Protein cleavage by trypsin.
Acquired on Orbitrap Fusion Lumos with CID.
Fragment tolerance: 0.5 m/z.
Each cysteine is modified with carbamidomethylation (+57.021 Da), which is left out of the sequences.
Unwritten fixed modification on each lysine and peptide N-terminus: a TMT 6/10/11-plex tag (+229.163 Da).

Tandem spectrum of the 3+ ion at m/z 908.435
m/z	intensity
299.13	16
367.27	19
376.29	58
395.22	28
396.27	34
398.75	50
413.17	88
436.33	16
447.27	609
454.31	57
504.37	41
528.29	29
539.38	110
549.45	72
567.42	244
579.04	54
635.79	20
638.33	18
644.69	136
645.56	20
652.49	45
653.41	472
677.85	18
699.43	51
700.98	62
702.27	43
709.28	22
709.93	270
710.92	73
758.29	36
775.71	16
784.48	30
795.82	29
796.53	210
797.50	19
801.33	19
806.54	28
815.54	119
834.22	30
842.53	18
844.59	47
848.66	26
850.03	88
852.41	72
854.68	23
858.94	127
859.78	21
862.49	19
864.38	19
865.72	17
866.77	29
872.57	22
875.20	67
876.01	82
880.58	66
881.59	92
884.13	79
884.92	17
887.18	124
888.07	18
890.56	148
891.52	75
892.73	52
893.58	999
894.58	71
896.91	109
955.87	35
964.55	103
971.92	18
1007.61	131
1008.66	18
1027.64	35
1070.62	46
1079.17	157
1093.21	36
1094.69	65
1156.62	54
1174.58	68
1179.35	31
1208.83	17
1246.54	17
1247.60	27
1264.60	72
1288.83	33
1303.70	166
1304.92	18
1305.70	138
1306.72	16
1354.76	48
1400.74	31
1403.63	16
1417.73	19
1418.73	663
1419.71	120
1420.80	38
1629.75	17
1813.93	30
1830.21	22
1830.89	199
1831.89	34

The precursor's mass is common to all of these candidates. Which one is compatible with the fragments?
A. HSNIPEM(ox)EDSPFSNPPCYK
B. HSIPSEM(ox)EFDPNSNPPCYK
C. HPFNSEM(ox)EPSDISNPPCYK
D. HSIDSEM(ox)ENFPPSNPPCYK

HSIPSEM(ox)EFDPNSNPPCYK (B). Tally of matched b and y ions: 20 for A, 38 for B, 21 for C and 25 for D.

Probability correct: 99%
Fragment assignments:
893.58  y5
1418.73  b10
447.27  y5^2
653.41  y9^2
709.93  b10^2
567.42  b3
796.53  y4
1830.89  b14
1303.70  b9
1079.17  y16^2
1305.70  y9
1007.61  y6
858.94  b13^2
1419.71  b10+i
815.54  b12^2
539.38  y2
964.55  b15^2
850.03  b13-H2O^2
549.45  b3-H2O
894.58  y5+i
1174.58  b18^2
880.58  b6
1094.69  y7
700.98  b10-H2O^2
454.31  b2
1156.62  b8
579.04  b8^2
699.43  y3
398.75  y4^2
652.49  b9^2
504.37  y6^2
1093.21  b17^2
1027.64  b7
1831.89  b14+i
1179.35  y18^2
1400.74  b10-H2O
784.48  y11^2
806.54  b12-H2O^2
367.27  b1
797.50  y4+i
1008.66  y6+i
1306.72  y9+i